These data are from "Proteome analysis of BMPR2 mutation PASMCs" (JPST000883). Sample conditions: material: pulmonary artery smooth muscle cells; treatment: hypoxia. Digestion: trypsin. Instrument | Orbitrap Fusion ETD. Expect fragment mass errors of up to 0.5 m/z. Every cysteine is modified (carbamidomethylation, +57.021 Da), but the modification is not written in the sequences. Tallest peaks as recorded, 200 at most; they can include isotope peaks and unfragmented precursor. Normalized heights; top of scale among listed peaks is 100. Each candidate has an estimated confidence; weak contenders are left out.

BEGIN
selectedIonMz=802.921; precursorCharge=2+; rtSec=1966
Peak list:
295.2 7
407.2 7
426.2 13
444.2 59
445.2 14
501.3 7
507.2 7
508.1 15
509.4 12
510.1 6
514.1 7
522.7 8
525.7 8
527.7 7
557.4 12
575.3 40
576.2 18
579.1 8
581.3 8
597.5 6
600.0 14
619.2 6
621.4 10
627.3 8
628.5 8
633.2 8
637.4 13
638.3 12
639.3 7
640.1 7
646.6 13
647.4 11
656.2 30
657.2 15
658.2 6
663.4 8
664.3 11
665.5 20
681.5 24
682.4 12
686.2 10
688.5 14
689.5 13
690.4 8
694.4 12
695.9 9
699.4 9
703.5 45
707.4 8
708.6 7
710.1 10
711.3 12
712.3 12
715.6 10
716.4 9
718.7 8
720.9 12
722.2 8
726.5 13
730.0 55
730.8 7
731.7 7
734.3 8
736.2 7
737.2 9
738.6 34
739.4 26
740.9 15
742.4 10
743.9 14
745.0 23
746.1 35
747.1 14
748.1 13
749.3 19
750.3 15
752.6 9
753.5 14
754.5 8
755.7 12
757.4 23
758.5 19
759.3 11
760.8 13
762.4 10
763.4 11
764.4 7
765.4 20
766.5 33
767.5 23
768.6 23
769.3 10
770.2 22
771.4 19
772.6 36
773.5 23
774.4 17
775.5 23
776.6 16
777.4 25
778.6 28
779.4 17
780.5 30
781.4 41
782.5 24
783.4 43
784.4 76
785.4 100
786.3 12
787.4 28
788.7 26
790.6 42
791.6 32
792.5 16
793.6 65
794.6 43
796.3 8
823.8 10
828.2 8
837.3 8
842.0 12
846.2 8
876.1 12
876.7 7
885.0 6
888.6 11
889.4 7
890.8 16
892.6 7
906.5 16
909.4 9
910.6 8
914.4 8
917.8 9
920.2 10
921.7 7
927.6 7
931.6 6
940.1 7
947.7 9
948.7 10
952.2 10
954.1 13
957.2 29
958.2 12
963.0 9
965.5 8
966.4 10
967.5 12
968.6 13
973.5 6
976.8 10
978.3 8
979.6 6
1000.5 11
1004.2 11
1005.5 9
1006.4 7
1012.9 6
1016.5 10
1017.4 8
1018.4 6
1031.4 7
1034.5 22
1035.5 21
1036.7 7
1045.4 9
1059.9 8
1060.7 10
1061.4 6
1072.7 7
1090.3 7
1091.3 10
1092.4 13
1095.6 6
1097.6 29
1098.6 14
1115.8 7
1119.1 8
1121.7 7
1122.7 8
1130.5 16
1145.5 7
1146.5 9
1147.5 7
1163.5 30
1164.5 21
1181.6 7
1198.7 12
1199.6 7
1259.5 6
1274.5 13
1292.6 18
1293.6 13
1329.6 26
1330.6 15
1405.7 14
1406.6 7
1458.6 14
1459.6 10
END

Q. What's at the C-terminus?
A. K, that is, lysine.

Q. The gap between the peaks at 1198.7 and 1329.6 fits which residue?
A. Gap 130.9: methionine (M), residue mass 131.0.

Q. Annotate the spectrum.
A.
295.2	b3-H2O+
407.2	y3+
508.1	y4+
619.2	y5-H2O+
637.4	y5+
681.5	b6-H2O+
699.4	b6+
703.5	y11++
730.0	b12++
906.5	y7+
968.6	b8+
1034.5	y8+
1097.6	b9+
1098.6	b9+ isotope
1145.5	y9-H2O+
1163.5	y9+
1164.5	y9+ isotope
1181.6	b10-NH3+
1198.7	b10+
1199.6	b10+ isotope
1292.6	y10+
1293.6	y10+ isotope
1329.6	b11+
1330.6	b11+ isotope
1405.7	y11+
1406.6	y11+ isotope
1458.6	b12+
1459.6	b12+ isotope

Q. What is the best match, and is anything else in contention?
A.
  AKLEEQLRETMEK - secure, 99%

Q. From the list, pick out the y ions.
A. y3, y4, y5, y7, y8, y9, y10 and y11.

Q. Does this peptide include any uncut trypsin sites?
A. n = 2; after K2 and R8.

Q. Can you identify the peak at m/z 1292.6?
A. m/z 1292.6 is due to y10+, that is, the last 10 residues (EEQLRETMEK), charge 1+.

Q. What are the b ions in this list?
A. b6, b8, b9, b10, b11 and b12.